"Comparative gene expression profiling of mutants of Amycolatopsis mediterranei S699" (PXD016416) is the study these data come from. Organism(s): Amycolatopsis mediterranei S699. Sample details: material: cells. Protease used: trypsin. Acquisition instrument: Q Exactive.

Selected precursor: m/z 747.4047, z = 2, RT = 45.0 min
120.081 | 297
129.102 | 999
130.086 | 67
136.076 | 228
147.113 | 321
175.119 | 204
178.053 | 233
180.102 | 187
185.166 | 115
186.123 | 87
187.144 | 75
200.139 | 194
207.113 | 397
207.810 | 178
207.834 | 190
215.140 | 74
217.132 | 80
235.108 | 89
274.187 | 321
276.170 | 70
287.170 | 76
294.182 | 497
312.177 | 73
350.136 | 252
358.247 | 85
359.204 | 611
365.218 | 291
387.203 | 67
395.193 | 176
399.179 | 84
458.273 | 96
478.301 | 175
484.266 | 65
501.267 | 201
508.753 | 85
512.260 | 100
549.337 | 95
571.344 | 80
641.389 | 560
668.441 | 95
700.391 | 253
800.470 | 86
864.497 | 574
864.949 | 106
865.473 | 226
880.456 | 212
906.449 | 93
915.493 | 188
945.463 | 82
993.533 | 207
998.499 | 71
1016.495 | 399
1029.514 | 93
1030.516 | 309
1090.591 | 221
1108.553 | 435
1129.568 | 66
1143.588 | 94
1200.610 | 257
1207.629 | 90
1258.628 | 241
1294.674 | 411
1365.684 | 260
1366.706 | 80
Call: KASVDEPFAALAFK, probability 99%
Organism: Amycolatopsis mediterranei; Observed mass: 1492.795 Da
Marked peaks: 120.08 is imm(F), 129.10 is y1-H2O, 130.09 is y1-NH3, 147.11 is y1, 200.14 is b2, 276.17 is y2-H2O, 287.17 is b3, 294.18 is y2, 365.22 is y3, 387.20 is PFAA internal, 478.30 is y4, 501.27 is b5, 508.75 is b10^2, 549.34 is y5, 864.50 is y8, 945.46 is b9, 993.53 is y9, 998.50 is b10-H2O, 1016.50 is b10, 1108.55 is y10, 1129.57 is b11, 1200.61 is b12, 1207.63 is y11, 1294.67 is y12, 1365.68 is y13